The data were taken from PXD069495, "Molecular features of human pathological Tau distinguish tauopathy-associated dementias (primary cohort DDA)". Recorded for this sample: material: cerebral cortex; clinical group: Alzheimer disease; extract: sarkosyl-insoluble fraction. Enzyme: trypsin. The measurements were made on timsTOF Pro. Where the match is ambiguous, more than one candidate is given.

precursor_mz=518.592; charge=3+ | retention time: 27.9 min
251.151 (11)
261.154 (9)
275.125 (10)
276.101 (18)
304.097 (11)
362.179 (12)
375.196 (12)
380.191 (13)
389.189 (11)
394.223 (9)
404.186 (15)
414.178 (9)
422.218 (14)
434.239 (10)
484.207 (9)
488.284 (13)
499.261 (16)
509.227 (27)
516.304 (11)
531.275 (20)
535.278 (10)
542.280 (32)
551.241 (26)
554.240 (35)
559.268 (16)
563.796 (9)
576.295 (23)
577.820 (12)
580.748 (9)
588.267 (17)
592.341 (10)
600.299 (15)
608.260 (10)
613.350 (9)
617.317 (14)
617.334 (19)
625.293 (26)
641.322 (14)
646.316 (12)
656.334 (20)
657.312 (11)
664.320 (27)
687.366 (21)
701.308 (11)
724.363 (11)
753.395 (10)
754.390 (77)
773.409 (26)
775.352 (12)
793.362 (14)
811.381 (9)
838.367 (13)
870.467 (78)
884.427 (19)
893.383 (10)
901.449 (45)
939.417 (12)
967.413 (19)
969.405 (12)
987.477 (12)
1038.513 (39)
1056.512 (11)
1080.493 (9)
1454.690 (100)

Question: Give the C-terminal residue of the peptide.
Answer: Residue: lysine (K).

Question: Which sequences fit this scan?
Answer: VC[Propionamide]EIHFHEINNK, secure

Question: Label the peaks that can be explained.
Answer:
mz,ion
261.154,y2 +NK
375.196,y3 +N
488.284,y4 +I
617.317,y5 +E
754.390,y6 +H
901.449,y7 +F
1038.513,y8 +H
576.295,y9 2+ +I
1454.690,y11 +C[Propionamide]E
600.299,y5-NH3
884.427,y7-NH3
362.179,internal-EIH-H2O
380.191,internal-EIH
414.178,internal-FHE
535.278,internal-IHFH
554.240,internal-C[Propionamide]EIH